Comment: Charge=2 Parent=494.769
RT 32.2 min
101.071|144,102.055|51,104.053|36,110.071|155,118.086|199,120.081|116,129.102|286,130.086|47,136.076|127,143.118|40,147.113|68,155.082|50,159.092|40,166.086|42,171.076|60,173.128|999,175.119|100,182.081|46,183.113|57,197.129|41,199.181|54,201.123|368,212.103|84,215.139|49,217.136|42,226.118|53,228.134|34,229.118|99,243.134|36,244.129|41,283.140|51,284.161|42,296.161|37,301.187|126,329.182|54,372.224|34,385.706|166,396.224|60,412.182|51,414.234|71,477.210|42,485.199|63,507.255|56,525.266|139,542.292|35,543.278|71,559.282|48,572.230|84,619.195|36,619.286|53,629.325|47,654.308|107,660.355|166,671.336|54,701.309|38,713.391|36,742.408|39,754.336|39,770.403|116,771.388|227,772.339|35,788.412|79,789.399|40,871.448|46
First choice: SLQGDKLEV
Assignment confidence: 98%
Mods: none
Elemental formula: C42H73N11O16
Theoretical neutral mass: 987.5237 Da
Share of listed intensity explained: 53%
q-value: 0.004
Protein: Transforming growth factor-beta-induced protein ig-h3 (TGFBI, Q15582)
Taxon: Homo sapiens
Observed mass: 987.523 Da
Termini: one end was not made by the enzyme
Order not shown by the fragments: S1-L2, G4-K6
Ion assignments: imm. Q (101.07), imm. E (102.06), y(1) (118.09), a(2) (173.13), b(2)-H2O (183.11), b(2) (201.12), int LE-CO (215.14), y(2)-H2O (229.12), int LE (243.13), int DK (244.13), a(3) (301.19), b(3) (329.18), y(7)-H2O^2+ (385.71), int GDKL (414.23), b(6) (629.33), y(6) (660.36), b(7) (742.41), y(7)-H2O (770.40), y(7)-NH3 (771.39), y(7) (788.41), b(8) (871.45)

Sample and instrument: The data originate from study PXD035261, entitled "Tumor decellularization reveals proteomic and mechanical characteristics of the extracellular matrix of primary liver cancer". Organism of origin: Homo sapiens. Digestion was done with trypsin. Peptides were fragmented with HCD and the spectra were recorded on Orbitrap Fusion Lumos.